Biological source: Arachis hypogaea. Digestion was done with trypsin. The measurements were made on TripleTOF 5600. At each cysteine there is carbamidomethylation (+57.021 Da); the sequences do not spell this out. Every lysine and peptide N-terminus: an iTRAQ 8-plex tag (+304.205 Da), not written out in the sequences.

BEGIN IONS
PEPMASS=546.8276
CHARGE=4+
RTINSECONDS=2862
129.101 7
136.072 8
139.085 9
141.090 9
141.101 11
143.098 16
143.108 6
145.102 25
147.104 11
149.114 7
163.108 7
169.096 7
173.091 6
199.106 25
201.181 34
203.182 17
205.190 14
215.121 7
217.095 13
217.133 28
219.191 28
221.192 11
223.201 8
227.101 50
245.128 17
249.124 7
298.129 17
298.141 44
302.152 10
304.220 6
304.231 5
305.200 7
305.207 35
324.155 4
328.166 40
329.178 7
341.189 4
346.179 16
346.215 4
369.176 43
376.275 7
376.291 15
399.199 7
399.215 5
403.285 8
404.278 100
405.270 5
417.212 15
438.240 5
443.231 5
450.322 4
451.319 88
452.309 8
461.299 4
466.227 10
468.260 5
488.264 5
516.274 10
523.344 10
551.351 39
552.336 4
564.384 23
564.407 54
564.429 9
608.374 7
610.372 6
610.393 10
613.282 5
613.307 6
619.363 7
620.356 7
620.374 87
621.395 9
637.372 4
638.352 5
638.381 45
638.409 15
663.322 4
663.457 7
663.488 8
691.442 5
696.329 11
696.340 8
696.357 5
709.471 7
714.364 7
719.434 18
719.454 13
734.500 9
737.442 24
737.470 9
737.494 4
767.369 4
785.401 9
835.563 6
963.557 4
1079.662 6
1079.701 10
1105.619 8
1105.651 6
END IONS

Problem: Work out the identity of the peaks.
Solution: int(PEA) 298.141, int(PFT-H2O) 328.166, int(PFT) 346.179, int(PEAA) 369.176, a1 376.291, b1 404.278, int(APFT) 417.212, y1 451.319, int(PEAAP) 466.227, b2 551.351, y2 564.407, a3 610.393, b3-H2O 620.374, b3 638.381, b4-H2O 719.434, y4 734.500, b4 737.442, y5 835.563, b6 963.557, y7 1079.662, b8 1105.619

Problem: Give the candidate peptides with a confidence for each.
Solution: {"VFSVPEAAPFTAVLK": "99%"}

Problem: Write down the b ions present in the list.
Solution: b1, b2, b3, b4, b6 and b8.

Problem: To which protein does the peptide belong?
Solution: Ubiquitin-fold modifier 1 (Ahy_B09g099338, A0A444XTH5), residues 24 to 38; it is shared, with other genes numbering 3.

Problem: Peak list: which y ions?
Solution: y1, y2, y4, y5 and y7.